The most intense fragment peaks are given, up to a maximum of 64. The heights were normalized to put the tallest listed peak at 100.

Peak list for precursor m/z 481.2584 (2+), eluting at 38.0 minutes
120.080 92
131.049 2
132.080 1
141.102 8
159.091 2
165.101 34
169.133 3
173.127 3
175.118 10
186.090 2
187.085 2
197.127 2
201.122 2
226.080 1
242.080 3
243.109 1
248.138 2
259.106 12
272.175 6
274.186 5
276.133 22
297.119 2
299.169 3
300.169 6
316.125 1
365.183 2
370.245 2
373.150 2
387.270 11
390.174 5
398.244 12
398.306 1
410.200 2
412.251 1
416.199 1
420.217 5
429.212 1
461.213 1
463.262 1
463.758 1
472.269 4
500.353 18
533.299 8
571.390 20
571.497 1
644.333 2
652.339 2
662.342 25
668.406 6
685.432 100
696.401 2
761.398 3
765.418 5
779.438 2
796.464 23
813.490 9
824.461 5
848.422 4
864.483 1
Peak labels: {"175.118": "y1+", "420.217": "y4+", "533.299": "y5+", "662.342": "y6+", "848.422": "y7+", "300.169": "b2+", "429.212": "b3+", "644.333": "y6-H2O+", "416.199": "y7-NH3++", "272.175": "a2+", "159.091": "imm W"}
Peptide matches:
1) LWEISTGR (prob. 85%)
Chemical formula: C43H68N12O13
Error: -0.7 ppm
Intensity explained: 13%
Cleavages seen: 5 of 7
Neutral mass: 960.502 Da
Stretches of unproven order: S5-G7

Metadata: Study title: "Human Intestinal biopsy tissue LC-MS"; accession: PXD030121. Material from Homo sapiens was analysed. The enzyme used for digestion was trypsin. Spectra were recorded on Orbitrap Exploris 480 using HCD fragmentation.